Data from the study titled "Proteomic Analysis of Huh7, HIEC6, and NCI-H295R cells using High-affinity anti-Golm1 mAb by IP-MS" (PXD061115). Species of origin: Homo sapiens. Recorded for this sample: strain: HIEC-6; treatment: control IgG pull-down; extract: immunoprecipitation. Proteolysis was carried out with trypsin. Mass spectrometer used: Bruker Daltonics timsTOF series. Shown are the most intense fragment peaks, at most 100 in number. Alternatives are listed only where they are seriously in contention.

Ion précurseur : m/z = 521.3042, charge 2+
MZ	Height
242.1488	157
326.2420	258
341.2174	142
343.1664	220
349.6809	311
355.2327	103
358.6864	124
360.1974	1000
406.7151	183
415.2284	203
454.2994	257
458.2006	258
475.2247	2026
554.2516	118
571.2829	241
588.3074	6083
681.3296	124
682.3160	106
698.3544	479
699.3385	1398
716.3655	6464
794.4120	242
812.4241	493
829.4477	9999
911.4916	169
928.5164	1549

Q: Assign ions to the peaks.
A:
360.1974: y3 +NAR
475.2247: y4 +D
588.3074: y5 +I
716.3655: y6 +Q
358.6864: y6++
829.4477: y7 +L
415.2284: y7++
928.5164: y8 +V
326.2420: b3 +IVL
454.2994: b4 +Q
458.2006: y4-NH3
571.2829: y5-NH3
698.3544: y6-H2O
699.3385: y6-NH3
349.6809: y6-H2O++
812.4241: y7-NH3
406.7151: y7-NH3++
911.4916: y8-NH3
242.1488: internal-LQ
341.2174: internal-VLQ
355.2327: internal-LQI

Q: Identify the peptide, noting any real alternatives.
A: IVLQIDNAR [0.99]

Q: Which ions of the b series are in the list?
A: b3 and b4.

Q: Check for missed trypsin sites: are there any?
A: Missed sites: 0.

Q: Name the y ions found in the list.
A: y3, y4, y5, y6, y7 and y8.